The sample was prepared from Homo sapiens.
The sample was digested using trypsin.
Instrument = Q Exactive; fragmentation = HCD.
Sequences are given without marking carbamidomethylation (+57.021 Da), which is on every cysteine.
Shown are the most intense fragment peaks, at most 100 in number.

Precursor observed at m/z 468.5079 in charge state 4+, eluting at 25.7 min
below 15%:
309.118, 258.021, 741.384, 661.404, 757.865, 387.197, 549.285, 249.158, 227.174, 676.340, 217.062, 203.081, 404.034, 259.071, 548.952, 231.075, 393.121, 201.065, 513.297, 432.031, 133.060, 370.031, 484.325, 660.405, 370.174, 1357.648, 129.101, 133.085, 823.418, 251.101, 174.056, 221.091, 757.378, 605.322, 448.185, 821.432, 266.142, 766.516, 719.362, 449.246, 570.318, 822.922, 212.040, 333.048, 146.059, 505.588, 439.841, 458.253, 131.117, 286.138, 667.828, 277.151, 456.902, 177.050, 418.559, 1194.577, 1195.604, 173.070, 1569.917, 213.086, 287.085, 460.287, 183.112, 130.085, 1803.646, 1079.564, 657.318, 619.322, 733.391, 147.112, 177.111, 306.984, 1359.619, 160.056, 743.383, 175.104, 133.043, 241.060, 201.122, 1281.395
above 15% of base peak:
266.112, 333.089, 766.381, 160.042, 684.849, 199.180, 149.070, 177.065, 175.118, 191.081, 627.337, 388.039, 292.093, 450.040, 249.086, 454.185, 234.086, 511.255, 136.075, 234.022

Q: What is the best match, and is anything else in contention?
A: LLIYDNNKRPSGIPDR
Confidence in the match: 0.99

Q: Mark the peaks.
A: 136.075: imm. Y, 175.118: y1, 199.180: a2, 227.174: b2, 370.174: y3-NH3, 387.197: y3, 418.559: y11^3+, 449.246: y8^2+, 456.902: y12^3+, 511.255: y13^3+, 513.297: y9^2+, 548.952: y14^3+, 549.285: y14^3+ M+1, 570.318: y10^2+, 627.337: y11^2+, 676.340: y12-NH3^2+, 684.849: y12^2+, 741.384: y7, 757.378: y13-H2O^2+, 757.865: y13-NH3^2+, 766.381: y13^2+, 822.922: y14^2+

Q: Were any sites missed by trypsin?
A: Yes, 1: after K8.